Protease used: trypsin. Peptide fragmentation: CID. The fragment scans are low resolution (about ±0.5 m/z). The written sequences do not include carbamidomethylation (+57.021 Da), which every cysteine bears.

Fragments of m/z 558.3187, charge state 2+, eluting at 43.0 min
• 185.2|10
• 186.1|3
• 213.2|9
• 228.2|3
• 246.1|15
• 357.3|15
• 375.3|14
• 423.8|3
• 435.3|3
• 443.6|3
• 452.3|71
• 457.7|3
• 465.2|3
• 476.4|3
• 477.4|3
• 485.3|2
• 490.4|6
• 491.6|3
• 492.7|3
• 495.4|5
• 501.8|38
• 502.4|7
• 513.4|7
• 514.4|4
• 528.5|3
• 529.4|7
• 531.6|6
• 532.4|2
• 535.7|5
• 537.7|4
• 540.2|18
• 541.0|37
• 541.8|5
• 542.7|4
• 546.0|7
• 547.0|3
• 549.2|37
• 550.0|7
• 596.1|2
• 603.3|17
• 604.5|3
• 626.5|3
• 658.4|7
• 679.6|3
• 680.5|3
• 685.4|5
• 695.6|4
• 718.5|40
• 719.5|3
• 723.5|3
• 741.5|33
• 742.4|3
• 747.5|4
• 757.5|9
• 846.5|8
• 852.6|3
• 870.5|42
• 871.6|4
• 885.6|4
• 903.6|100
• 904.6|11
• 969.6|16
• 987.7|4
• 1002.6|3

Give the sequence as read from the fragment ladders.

The neutral mass is 1114.623 Da for the 2+ precursor at m/z 558.3187.

y ions in order from the C-terminus, measured from water plus a proton (19.018):
y2 246.1: +227.1 = a gap, perhaps A + R, or K/Q + V, or L/I + N
y3 375.3: +129.2 = E
y4 490.4: +115.1 = D
y5 603.3: +112.9 = L/I
y6 718.5: +115.2 = D
y7 846.5: +128.0 = K/Q
y8 903.6: +57.1 = G
y9 1002.6: +99.0 = V
From the end of the y ladder to the whole peptide (MH+): 113.0 = L/I

With a proton (1.007) as the starting point, the b ladder from the N-terminus reads:
b2 213.2: +212.2 = a gap, perhaps D + P, or L/I + V
b? 513.4: +300.2 = a gap, perhaps H + Y, or N + W
b? 626.5: +113.1 = L/I
b? 741.5: +115.0 = D
b? 870.5: +129.0 = E
b? 969.6: +99.1 = V
Between the last b ion and the whole peptide (MH+ - H2O): 128.0 = K/Q

Sequence matched: LVGKDLDEVK (theoretical mass 1114.623 Da). Note that the steps do not separate L from I or K from Q.

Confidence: very high, 99%
Labelled peaks:
y8: 903.6
y8(2+): 452.3
b8: 870.5
y6: 718.5
y9(2+): 501.8
p-18(2+): 549.2
b7: 741.5
y5: 603.3
b9: 969.6
y2: 246.1
y3-18: 357.3
y3: 375.3
y8 iso1: 904.6
a2: 185.2
b2: 213.2
y7: 846.5
b5: 513.4
y4: 490.4
b5-18: 495.4
y8-18: 885.6
b8 iso1: 871.6
y6 iso1: 719.5
b7-18: 723.5
b7 iso1: 742.4
y4 iso1: 491.6
y7(2+): 423.8
y2-18: 228.2
b6: 626.5
y5 iso1: 604.5
y9: 1002.6